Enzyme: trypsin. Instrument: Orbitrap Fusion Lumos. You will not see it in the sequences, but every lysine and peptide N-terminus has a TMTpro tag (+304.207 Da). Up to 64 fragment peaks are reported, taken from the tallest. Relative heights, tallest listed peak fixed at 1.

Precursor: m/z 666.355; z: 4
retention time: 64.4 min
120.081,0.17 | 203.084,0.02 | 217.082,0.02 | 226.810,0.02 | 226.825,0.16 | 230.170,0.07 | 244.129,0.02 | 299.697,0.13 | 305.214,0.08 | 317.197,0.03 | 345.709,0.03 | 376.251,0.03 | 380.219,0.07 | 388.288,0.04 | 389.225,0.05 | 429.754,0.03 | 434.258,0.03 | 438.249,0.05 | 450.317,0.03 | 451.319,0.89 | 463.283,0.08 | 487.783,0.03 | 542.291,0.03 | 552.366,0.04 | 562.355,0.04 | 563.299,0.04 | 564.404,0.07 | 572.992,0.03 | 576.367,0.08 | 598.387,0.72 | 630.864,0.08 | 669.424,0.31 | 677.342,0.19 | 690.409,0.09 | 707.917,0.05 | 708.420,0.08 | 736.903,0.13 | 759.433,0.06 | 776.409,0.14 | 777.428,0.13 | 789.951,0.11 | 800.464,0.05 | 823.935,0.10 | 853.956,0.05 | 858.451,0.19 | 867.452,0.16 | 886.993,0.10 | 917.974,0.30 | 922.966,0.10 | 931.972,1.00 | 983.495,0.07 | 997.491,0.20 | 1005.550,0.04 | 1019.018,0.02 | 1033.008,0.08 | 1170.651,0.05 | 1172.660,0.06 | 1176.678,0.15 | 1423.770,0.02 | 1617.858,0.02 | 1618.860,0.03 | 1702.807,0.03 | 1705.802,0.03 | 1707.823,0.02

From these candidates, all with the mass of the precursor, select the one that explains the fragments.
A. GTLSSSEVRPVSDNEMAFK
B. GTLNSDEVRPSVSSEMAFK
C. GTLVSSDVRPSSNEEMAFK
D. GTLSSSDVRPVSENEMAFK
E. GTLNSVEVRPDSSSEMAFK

E, namely GTLNSVEVRPDSSSEMAFK. b and y ions that find a matching peak: 11 for A, 14 for B, 11 for C, 11 for D and 16 for E.

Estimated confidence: 0.99
Matched peaks: b15^2+ at 931.972, y1 at 451.319, y2 at 598.387, y3 at 669.424, b16^2+ at 997.491, b14-H2O^2+ at 858.451, imm. F at 120.081, b14^2+ at 867.452, b11^2+ at 736.903, y2^2+ at 299.697, b13^2+ at 823.935, b15-H2O^2+ at 922.966, b4 at 690.409, b3 at 576.367, b9^2+ at 630.864, b17^2+ at 1033.008, intact tag at 305.214, b2 at 463.283, b5-H2O at 759.433, y4 at 800.464, b7 at 1005.550, int. MA at 203.084, int. SE at 217.082